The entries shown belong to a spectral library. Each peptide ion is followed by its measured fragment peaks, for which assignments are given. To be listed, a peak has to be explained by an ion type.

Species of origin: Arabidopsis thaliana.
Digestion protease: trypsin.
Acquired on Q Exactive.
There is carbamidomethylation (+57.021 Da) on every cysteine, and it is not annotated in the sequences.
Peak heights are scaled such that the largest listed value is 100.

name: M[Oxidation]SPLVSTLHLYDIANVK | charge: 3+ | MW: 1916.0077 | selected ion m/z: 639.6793
peak_mz | RA % | label
----- | ----- | -----
536.79 | 31 | y9 2+
544.35 | 20 | y5
561.65 | 33 | y15 3+
659.37 | 17 | y6
687.37 | 62 | y12 2+
736.91 | 100 | y13 2+
793.45 | 30 | y14 2+
822.44 | 61 | y7
841.98 | 72 | y15 2+
935.52 | 72 | y8
1072.58 | 75 | y9
1373.74 | 53 | y12
//
Probability: 0.99

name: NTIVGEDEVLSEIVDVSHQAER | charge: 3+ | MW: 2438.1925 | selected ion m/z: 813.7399
peak_mz | RA % | label
----- | ----- | -----
329.19 | 14 | b3
401.17 | 3 | internal VGED
640.32 | 7 | y5
685.34 | 6 | y12 2+
727.35 | 20 | y6
741.88 | 9 | y13 2+
791.42 | 6 | y14 2+
826.42 | 21 | y7
841.36 | 2 | b8-NH3
913.47 | 6 | y16 2+
924.42 | 2 | y8-NH3
941.45 | 34 | y8
977.98 | 2 | y17 2+
997.47 | 4 | y18-H2O 2+
1006.49 | 46 | y18 2+
1040.52 | 44 | y9
1056.02 | 38 | y19 2+
1112.56 | 6 | y20 2+
1153.60 | 38 | y10
1282.65 | 35 | y11
1369.68 | 100 | y12
1482.76 | 82 | y13
1581.83 | 10 | y14
//
Probability: 0.99